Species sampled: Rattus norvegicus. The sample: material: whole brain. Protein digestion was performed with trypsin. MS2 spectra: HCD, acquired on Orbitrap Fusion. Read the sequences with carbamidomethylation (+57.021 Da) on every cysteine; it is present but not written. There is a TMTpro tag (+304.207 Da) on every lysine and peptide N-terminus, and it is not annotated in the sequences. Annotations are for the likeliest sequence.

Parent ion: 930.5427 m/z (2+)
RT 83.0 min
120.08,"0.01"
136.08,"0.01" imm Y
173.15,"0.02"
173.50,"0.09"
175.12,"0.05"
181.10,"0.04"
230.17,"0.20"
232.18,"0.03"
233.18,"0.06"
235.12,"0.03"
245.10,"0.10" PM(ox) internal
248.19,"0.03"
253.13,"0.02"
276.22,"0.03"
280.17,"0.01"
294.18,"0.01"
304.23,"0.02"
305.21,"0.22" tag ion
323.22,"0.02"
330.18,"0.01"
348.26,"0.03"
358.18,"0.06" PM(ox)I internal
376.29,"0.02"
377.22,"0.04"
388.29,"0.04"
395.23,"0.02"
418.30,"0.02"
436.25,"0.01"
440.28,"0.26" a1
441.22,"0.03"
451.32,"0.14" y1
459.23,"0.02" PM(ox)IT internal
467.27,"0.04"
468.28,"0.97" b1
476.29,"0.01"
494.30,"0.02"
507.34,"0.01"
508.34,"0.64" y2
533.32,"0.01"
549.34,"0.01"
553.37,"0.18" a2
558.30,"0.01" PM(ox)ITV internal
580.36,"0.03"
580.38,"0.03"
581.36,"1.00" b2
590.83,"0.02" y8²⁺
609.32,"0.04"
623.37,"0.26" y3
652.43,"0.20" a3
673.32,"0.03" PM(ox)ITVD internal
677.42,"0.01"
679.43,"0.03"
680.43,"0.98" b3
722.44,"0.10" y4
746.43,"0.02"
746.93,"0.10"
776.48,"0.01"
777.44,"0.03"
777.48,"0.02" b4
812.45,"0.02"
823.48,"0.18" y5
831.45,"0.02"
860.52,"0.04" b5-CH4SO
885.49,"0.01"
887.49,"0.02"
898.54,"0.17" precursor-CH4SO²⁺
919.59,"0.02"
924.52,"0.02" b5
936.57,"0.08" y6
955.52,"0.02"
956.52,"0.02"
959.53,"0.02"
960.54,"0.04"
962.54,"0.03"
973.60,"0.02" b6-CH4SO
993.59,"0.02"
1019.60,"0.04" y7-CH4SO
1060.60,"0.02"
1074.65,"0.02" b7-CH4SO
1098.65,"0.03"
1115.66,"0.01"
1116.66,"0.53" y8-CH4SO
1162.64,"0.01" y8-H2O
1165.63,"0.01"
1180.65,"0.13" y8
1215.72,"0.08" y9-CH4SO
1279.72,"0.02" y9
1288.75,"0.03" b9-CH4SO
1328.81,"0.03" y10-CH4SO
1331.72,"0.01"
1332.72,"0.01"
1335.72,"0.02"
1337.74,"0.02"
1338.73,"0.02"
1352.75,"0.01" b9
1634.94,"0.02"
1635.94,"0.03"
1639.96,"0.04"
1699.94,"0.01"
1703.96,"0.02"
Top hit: YIVPM(ox)ITVDGK
Estimated probability: 0.99
Modified residues: oxidation on M5
Calculated mass: 1859.0724 Da
Explained intensity: 79%
Neutral mass: 1859.071 Da
Order taken from the database: none